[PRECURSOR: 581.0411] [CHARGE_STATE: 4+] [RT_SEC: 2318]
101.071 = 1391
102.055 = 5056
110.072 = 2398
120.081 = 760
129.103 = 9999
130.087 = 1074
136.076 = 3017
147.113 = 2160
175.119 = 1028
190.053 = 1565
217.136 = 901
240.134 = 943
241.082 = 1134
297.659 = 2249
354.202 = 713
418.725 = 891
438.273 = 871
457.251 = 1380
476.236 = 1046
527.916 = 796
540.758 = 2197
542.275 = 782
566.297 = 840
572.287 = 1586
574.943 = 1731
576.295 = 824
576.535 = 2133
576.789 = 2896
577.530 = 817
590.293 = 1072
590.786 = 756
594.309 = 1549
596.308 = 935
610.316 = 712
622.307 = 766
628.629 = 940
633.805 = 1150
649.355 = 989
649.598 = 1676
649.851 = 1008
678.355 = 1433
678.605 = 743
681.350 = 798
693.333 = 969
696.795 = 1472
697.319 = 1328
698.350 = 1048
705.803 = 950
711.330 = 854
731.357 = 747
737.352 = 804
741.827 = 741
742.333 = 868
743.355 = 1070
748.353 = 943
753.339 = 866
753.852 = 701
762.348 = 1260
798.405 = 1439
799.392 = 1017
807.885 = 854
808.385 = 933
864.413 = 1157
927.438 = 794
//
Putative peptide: RNSVHLEDEVSKETSGDYKK (confidence 99%)
Molecular formula: C97H157N29O37
Theoretical neutral mass: 2320.1295 Da
Share of listed intensity explained: 60%
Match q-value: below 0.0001
Order not fixed by the main ion series: R1-V4, G16-D17, Y18-K19
Ion assignments: 147.113 [y1+] | 438.273 [y3+] | 610.316 [y5+] | 798.405 [y7+] | 927.438 [y8+] | 743.355 [y13++] | 807.885 [y14++] | 864.413 [y15++] | 622.307 [y16+++] | 457.251 [b4+] | 594.309 [b5+] | 297.659 [b5++] | 354.202 [b6++] | 418.725 [b7++] | 476.236 [b8++] | 540.758 [b9++] | 590.293 [b10++] | 633.805 [b11++] | 542.275 [b14+++] | 628.629 [b17+++] | 129.103 [y1-H2O+] | 130.087 [y1-NH3+] | 576.295 [b5-H2O+] | 753.852 [b13-NH3++] | 576.535 [p-H2O++++] | 576.789 [p-NH3++++] | 102.055 [imm E] | 110.072 [imm H] | 136.076 [imm Y] | 808.385 [y14++ 13C]

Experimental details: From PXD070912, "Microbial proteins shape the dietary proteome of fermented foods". Recorded for this sample: material: tempeh; extract: SDS lysate, S-Trap tryptic peptides. Proteolysis: trypsin. MS instrument: Orbitrap Exploris 480 | fragmentation: HCD.